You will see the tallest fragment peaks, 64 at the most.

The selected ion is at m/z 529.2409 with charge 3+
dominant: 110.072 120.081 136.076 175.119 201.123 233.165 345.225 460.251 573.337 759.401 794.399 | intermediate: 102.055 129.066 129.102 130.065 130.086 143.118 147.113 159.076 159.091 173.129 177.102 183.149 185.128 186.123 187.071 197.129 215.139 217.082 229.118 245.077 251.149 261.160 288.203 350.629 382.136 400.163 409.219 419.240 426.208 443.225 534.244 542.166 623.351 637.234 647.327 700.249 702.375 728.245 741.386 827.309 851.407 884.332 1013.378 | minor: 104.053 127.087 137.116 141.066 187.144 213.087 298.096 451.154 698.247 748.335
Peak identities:
175.119 → y1 +R
288.203 → y2 +L
345.225 → y3 +G
460.251 → y4 +N(deam)
573.337 → y5 +L
702.375 → y6 +E
759.401 → y7 +G
245.077 → b2 +DE
382.136 → b3 +H
542.166 → b4 +C(cam)
728.245 → b5 +W
827.309 → b6 +V
884.332 → b7 +G
1013.378 → b8 +E
443.225 → y4-NH3
741.386 → y7-H2O
217.082 → a2
700.249 → a5
159.076 → internal-GE-CO
187.071 → internal-GE
201.123 → internal-LN(deam)-CO
229.118 → internal-LN(deam)
298.096 → internal-HC(cam)
102.055 → imm E
110.072 → imm H
159.091 → imm W
Putative IDs:
#1 DEHC(cam)WVGELN(deam)GLR	near certain, 99%
Mass error: +1.1 ppm
Intensity explained: 52%
Bonds covered: 11 of 12

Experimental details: The material is from Homo sapiens. Sample details: material: prostate tissue, FFPE radical prostatectomy; extract: whole cell protein extract, FASP digest; method: super-SILAC spike-in, SAX fractionation, Q Exactive. The digest was prepared with trypsin. The data were collected using HCD fragmentation.